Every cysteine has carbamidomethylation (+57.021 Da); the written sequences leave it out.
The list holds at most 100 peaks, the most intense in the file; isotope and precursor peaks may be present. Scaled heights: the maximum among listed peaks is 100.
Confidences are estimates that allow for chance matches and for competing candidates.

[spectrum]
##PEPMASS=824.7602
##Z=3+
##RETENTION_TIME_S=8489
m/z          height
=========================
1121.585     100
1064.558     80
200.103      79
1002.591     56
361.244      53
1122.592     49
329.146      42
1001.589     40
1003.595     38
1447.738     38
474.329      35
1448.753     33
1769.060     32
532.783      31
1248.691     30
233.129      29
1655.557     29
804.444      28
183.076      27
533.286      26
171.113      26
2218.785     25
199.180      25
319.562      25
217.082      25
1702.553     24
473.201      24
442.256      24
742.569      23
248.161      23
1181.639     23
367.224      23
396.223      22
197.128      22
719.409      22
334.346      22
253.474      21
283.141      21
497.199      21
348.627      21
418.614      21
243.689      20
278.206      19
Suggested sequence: VAFYTALTDAGQLGPYNTDITLK
Match confidence: 0.90
PTMs: none
Formula: C113H174N26O36
Theoretical neutral mass: 2471.2584 Da
Mass error: +0.1 ppm
Bonds covered: 6 of 22
Precursor neutral mass: 2471.259 Da
Order not shown by the fragments: V1-A2, F3-L13, P15-Y16, N17-D19, T21-K23
Marked peaks:
* 1121.59 = y10
* 1064.56 = y9
* 361.24 = y3
* 1122.59 = y10 M+1
* 474.33 = y4
* 532.78 = y9 2+
* 804.44 = y7
* 533.29 = y9 2+ M+1
* 171.11 = b2
* 396.22 = int(QLGP)

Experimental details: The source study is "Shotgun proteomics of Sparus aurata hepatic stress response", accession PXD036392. Species of origin: Sparus aurata. Conditions of this sample: material: liver; trial: overcrowding; time: 54 days. Digestion was done with trypsin. The data come from Q Exactive.